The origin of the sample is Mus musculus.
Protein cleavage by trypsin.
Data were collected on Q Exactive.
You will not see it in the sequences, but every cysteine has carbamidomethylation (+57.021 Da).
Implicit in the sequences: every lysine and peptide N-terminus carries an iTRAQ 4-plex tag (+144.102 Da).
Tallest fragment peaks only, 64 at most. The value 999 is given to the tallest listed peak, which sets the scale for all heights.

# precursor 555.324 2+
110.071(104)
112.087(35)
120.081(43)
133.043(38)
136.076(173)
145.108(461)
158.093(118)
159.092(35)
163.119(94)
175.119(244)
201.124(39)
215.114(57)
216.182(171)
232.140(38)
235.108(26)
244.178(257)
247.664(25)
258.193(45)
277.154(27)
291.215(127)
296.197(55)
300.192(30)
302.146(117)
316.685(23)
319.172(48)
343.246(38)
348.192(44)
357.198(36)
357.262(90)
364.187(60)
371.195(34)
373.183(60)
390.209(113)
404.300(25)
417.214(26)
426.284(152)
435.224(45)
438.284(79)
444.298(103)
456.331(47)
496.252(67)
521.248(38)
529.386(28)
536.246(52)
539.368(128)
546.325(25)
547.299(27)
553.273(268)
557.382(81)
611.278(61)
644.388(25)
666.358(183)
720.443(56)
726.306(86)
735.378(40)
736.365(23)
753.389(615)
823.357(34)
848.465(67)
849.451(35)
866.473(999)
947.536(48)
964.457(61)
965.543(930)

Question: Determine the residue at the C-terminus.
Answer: Arginine, written R.

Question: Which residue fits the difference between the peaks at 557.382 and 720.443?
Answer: The gap comes to 163.061. The residue that fits is tyrosine (Y), residue mass 163.063.

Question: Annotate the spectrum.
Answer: 175.119 = y1 +R; 232.140 = y2 +G; 319.172 = y3 +S; 390.209 = y4 +A; 553.273 = y5 +Y; 666.358 = y6 +L; 753.389 = y7 +S; 866.473 = y8 +L; 244.178 = b1 +V; 357.262 = b2 +L; 444.298 = b3 +S; 557.382 = b4 +L; 720.443 = b5 +Y; 158.093 = y1-NH3; 215.114 = y2-NH3; 302.146 = y3-NH3; 373.183 = y4-NH3; 536.246 = y5-NH3; 735.378 = y7-H2O; 736.365 = y7-NH3; 848.465 = y8-H2O; 849.451 = y8-NH3; 426.284 = b3-H2O; 539.368 = b4-H2O; 216.182 = a1; 529.386 = a4; 546.325 = precursor-H2O^2; 201.124 = internal LS; 235.108 = internal YA; 277.154 = internal LY; 348.192 = internal LYA; 364.187 = internal SLY; 435.224 = internal SLYA; 112.087 = immonium R-NH3; 136.076 = immonium Y; 145.108 = intact tag

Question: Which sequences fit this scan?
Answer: VLSLYASGR, near certain

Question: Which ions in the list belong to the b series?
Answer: b1, b2, b3, b4 and b5.

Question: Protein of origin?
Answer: Actin, cytoplasmic 2 (Actg1, P63260), residues 139 to 147 (not unique: other genes encoding it, 7).

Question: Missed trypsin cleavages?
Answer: No.

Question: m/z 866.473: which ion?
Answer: Peak m/z 866.473 -> y8: the last 8 residues (LSLYASGR), charge 1+.